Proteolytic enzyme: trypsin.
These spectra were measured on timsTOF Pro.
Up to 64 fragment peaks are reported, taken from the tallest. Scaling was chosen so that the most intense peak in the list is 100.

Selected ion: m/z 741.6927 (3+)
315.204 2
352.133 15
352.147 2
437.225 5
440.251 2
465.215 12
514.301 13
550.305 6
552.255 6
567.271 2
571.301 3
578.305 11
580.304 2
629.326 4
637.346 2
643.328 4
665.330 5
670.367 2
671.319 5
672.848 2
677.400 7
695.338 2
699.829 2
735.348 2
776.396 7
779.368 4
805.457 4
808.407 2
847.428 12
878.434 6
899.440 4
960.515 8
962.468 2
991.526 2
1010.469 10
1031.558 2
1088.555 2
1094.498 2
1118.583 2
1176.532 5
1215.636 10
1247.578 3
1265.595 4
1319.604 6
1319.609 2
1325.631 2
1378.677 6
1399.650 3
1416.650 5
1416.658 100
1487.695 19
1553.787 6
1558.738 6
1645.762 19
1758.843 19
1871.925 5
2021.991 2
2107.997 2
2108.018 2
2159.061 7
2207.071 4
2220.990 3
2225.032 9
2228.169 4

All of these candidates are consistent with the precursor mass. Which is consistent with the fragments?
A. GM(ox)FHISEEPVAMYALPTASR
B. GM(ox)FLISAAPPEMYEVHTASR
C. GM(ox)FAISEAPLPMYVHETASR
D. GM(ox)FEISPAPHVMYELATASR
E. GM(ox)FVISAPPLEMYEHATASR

Result: B, GM(ox)FLISAAPPEMYEVHTASR.

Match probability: 99%
Fragment assignments:
| m/z | ion |
|---|---|
| 1416.658 | y12 |
| 1487.695 | y13 |
| 1645.762 | y15 |
| 1758.843 | y16 |
| 352.133 | b3 |
| 514.301 | b5-CH4SO |
| 465.215 | b4 |
| 578.305 | b5 |
| 1558.738 | y14 |
| 550.305 | a5 |
| 1319.604 | y11 |
| 665.330 | b6 |
| 1871.925 | y17 |
| 437.225 | a4 |
| 1399.650 | y12-NH3 |
| 571.301 | y5 |
| 962.468 | y8 |
| 735.348 | y13-H2O^2 |
| 699.829 | y12-H2O^2 |
| 670.367 | y6 |